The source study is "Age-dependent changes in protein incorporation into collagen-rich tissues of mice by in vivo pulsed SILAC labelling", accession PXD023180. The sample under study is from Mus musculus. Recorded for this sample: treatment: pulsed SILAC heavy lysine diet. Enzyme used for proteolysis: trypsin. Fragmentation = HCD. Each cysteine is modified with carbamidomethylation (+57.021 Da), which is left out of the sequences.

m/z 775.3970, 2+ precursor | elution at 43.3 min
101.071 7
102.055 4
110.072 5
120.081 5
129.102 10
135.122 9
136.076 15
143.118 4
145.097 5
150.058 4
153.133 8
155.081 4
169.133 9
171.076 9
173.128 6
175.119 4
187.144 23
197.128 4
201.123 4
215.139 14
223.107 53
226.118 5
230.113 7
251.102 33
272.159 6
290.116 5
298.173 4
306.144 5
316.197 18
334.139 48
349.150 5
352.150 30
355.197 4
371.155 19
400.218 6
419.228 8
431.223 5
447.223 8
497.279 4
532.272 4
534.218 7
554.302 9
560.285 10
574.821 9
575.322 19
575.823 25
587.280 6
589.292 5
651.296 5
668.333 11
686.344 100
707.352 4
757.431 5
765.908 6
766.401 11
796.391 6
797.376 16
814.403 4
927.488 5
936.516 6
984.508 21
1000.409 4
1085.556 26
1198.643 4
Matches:
1. SYTITGLQPGTDYK(+6) [high]
PTMs: a heavy SILAC label on K14; Formula: C63[13C]6H106N16O24; Theoretical neutral mass: 1548.7767 Da; Mass error: +1.8 ppm; Intensity explained: 70%; Cleavages seen: 12 of 13; Organism: Mus musculus; Observed mass: 1548.779 Da; Residues the ladder does not order: S1-Y2
Identified fragments:
ion	m/z
imm Q	101.071
y1-18	135.122
imm Y	136.076
y1	153.133
internal PG	155.081
internal TI-28	187.144
internal TI-18	197.128
internal TI	215.139
a2	223.107
internal QP	226.118
b2	251.102
internal ITG	272.159
y2	316.197
b3-18	334.139
b3	352.150
internal PGTD	371.155
internal TGLQ	400.218
y3	431.223
b4-18	447.223
y4	532.272
internal PGTDY	534.218
y5	589.292
y6-18	668.333
y6	686.344
y7-18	796.391
y7-17	797.376
y7	814.403
y8	927.488
y9	984.508
y10	1085.556
y11	1198.643